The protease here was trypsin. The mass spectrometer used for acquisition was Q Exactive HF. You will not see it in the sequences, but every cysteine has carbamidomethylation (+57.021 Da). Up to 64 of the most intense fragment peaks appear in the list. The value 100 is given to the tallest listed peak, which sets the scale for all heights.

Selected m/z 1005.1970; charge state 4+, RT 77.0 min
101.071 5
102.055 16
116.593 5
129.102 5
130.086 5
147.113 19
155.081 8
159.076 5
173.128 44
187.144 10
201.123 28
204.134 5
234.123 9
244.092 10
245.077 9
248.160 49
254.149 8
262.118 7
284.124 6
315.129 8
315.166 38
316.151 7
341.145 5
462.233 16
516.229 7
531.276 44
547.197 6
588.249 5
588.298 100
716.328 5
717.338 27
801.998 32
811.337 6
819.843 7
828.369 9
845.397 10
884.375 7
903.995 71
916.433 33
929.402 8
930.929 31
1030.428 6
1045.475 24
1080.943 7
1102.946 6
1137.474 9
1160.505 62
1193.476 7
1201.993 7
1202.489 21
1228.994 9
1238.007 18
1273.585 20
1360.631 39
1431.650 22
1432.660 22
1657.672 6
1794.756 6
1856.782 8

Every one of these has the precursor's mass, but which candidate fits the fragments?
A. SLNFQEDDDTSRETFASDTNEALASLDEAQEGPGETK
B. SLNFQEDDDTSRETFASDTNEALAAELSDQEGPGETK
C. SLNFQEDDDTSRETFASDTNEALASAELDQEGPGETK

A, peptide SLNFQEDDDTSRETFASDTNEALASLDEAQEGPGETK. Matching the b and y ions to the spectrum gives 20 for A, 16 for B and 17 for C.

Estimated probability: 0.99
Peak labels:
101.071 → imm Q
102.055 → imm E
129.102 → y1-H2O
130.086 → y1-NH3
147.113 → y1
155.081 → int(GP)
159.076 → int(AS)
173.128 → a2
201.123 → b2
234.123 → int(NF-CO)
244.092 → int(NE)
245.077 → int(ED)
248.160 → y2
262.118 → int(NF)
284.124 → int(EGP)
315.129 → int(NEA)
315.166 → b3
316.151 → int(SLD)
341.145 → int(EGPG)
462.233 → b4
531.276 → y5
588.298 → y6
716.328 → y14^2
717.338 → y7
811.337 → b14-NH3^2
819.843 → b14^2
828.369 → y8-NH3
845.397 → y8
884.375 → b15-H2O^2
916.433 → y9
1045.475 → y10
1137.474 → b20^2
1160.505 → y11
1193.476 → b21-NH3^2
1201.993 → b21^2
1228.994 → b22-NH3^2
1273.585 → y12
1360.631 → y13
1431.650 → y14
1432.660 → y14 iso1
1856.782 → b16